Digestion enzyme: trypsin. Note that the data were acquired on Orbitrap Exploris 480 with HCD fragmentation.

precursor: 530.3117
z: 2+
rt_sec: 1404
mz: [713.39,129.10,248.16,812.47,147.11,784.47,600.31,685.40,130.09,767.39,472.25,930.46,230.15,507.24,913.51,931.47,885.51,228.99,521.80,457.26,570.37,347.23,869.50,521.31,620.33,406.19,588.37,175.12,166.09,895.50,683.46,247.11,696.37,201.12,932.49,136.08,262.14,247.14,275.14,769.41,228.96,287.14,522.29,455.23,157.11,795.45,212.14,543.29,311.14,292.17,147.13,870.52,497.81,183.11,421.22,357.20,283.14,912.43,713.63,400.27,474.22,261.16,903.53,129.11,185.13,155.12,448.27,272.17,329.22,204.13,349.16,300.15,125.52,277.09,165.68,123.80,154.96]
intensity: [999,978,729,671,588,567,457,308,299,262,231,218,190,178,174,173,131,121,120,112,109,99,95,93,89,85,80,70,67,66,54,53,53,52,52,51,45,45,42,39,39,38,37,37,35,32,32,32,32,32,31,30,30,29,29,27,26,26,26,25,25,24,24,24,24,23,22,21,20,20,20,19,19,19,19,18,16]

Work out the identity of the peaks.
147.11 = y1; 248.16 = y2; 347.23 = y3; 588.37 = y6; 903.53 = y9; 472.25 = b4; 543.29 = b5; 600.31 = b6; 713.39 = b7; 357.20 = b7^2; 812.47 = b8; 913.51 = b9; 457.26 = b9^2; 129.10 = y1-H2O; 130.09 = y1-NH3; 230.15 = y2-H2O; 329.22 = y3-H2O; 570.37 = y6-H2O; 685.40 = y7-H2O; 885.51 = y9-H2O; 455.23 = b4-NH3; 696.37 = b7-NH3; 895.50 = b9-H2O; 129.11 = a1; 784.47 = a8; 521.31 = precursor-H2O^2; 521.80 = precursor-NH3^2; 183.11 = internal-LS-H2O; 201.12 = internal-LS

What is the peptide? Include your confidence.
RLSDAGLVTK (very high, 99%)
Likely interfering peptide: KYFITGSDK/2 at m/z 529.78, with 262.14 = y2; 292.17 = b2; 406.19 = y4; 507.24 = y5; 620.33 = y6; 767.39 = y7; 930.46 = y8